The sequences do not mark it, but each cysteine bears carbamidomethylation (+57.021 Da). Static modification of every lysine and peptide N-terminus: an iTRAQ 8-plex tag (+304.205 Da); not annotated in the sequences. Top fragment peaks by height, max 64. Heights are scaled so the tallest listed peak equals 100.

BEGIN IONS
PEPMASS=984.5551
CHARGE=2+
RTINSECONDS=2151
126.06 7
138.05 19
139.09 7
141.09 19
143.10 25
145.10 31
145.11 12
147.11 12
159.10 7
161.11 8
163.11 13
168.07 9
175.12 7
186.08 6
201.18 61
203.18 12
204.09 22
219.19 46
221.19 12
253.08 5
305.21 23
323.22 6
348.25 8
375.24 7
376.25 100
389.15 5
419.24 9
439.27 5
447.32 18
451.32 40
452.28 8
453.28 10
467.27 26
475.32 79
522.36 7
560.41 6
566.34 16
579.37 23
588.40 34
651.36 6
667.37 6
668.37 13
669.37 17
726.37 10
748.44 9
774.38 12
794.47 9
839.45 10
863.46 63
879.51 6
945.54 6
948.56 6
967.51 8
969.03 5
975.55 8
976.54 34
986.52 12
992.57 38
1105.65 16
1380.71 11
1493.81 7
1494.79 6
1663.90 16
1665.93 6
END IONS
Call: AVICDLPTSQGAK [0.99]
Molecular formula: C71[13C]14H146N22[15N]2O26S
Share of listed intensity explained: 47%
Cleavages seen: 10 of 12
Protein's organism: Penaeus vannamei
Order not shown by the fragments: P7-T8, S9-Q10
Fragment matches:
m/z 451.32: y1
m/z 522.36: y2
m/z 579.37: y3
m/z 794.47: y5
m/z 992.57: y7
m/z 1105.65: y8
m/z 1380.71: y10
m/z 1493.81: y11
m/z 376.25: b1
m/z 475.32: b2
m/z 588.40: b3
m/z 748.44: b4
m/z 863.46: b5
m/z 976.54: b6
m/z 348.25: a1
m/z 447.32: a2
m/z 560.41: a3
m/z 975.55: prec-H2O^2
m/z 389.15: int(ICD)

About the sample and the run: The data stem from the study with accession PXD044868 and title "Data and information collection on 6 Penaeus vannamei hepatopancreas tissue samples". Sample origin: Penaeus vannamei. Peptides were generated by digestion with trypsin. Spectra from Q Exactive HF.